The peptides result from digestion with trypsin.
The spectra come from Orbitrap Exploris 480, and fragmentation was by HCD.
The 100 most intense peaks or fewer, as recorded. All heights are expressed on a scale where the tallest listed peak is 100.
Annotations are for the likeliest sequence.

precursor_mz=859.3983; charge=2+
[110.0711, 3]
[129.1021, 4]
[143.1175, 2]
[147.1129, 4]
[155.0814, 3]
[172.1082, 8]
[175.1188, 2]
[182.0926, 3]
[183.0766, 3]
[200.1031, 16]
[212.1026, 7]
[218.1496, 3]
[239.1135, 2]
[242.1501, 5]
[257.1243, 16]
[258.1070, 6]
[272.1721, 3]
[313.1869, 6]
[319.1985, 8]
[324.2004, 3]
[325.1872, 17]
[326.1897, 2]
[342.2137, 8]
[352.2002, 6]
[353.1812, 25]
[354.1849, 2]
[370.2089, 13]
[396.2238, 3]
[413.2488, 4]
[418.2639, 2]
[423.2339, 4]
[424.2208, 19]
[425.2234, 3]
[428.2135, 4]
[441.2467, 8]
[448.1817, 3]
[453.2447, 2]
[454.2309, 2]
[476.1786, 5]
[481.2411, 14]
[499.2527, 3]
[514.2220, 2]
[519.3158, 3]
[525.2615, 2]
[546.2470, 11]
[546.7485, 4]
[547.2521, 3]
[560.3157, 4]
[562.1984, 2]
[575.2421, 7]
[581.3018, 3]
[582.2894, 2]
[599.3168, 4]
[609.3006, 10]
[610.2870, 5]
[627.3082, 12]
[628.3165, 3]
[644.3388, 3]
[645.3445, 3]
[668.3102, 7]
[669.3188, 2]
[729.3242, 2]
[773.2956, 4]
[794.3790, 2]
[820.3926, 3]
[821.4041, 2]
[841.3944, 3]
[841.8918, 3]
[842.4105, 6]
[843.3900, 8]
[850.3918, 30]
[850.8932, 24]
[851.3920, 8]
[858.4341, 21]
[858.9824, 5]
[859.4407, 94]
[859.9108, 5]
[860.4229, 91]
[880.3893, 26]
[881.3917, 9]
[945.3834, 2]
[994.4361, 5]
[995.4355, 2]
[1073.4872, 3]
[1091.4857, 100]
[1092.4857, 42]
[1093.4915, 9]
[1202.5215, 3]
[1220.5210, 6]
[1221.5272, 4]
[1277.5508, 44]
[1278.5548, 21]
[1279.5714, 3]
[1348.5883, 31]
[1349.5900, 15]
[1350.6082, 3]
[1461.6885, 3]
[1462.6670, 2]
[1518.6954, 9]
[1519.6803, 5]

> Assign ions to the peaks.
147.1129 = y(1); 218.1496 = y(2); 319.1985 = y(3); 418.2639 = y(4); 519.3158 = y(5); 668.3102 = y(6); 880.3893 = y(8); 994.4361 = y(9); 1091.4857 = y(10); 546.2470 = y(10)(2+); 1220.5210 = y(11); 1277.5508 = y(12); 1348.5883 = y(13); 1461.6885 = y(14); 1518.6954 = y(15); 200.1031 = b(2); 257.1243 = b(3); 370.2089 = b(4); 441.2467 = b(5); 627.3082 = b(7); 129.1021 = y(1)-H2O; 1073.4872 = y(10)-H2O; 1202.5215 = y(11)-H2O; 182.0926 = b(2)-H2O; 183.0766 = b(2)-NH3; 239.1135 = b(3)-H2O; 352.2002 = b(4)-H2O; 353.1812 = b(4)-NH3; 423.2339 = b(5)-H2O; 424.2208 = b(5)-NH3; 481.2411 = b(6)-NH3; 609.3006 = b(7)-H2O; 610.2870 = b(7)-NH3; 820.3926 = b(9)-H2O; 172.1082 = a(2); 342.2137 = a(4); 413.2488 = a(5); 599.3168 = a(7); 850.3918 = p-H2O(2+); 212.1026 = PN internal; 242.1501 = AGL internal; 258.1070 = AGE internal; 313.1869 = AGLA internal; 562.1984 = PDC(+45.99)TV internal; 354.1849 = b(4)-NH3 isotope; 425.2234 = b(5)-NH3 isotope; 546.7485 = y(10)(2+) isotope; 547.2521 = y(10)(2+) 2nd isotope; 628.3165 = b(7) isotope; 669.3188 = y(6) isotope; 850.8932 = p-H2O(2+) isotope; 851.3920 = p-H2O(2+) 2nd isotope; 881.3917 = y(8) isotope; 995.4355 = y(9) isotope; 1092.4857 = y(10) isotope; 1093.4915 = y(10) 2nd isotope; 1221.5272 = y(11) isotope; 1278.5548 = y(12) isotope; 1349.5900 = y(13) isotope

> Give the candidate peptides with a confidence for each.
QAGLAGEPNPDC(+45.99)TVTAK (99%)

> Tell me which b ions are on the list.
b2, b3, b4, b5 and b7.